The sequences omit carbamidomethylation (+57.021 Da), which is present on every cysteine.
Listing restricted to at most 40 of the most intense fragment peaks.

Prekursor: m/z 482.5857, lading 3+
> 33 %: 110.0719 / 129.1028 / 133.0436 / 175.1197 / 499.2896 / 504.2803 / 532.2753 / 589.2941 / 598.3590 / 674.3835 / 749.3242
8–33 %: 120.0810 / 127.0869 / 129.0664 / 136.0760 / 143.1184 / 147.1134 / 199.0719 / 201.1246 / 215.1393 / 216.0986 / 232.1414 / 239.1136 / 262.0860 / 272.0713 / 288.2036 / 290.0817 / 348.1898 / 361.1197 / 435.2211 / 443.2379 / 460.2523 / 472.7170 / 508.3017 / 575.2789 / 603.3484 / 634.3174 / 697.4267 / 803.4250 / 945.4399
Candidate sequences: {"KGDVVVVCGPSGSGK": "secure"}
Formula: C60H104N18O21S
Precursor error: +0.6 ppm
Bonds covered: 8 of 14
Order not fixed by the main ion series: K1-V5, G12-G14
What each peak is:
147.1134,y1 +K
348.1898,y4 +GSG
435.2211,y5 +S
532.2753,y6 +P
589.2941,y7 +G
749.3242,y8 +C
499.2896,b5
598.3590,b6 +V
697.4267,b7 +V
129.1028,y1-H2O
133.0436,imm. C(cam)

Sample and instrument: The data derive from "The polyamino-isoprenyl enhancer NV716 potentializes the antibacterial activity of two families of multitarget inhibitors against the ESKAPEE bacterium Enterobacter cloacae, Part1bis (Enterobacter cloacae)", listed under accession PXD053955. The sample was taken from Enterobacter cloacae. The sample: strain: ATCC 23355; material: cell lysate; extract: streptavidin enrichment of click-labelled proteins. Digestion of the proteins employed trypsin. Mass spectrometer used: Q Exactive Plus. Multiply charged fragments may be listed at their singly charged m/z, since the data were charge-deconvoluted.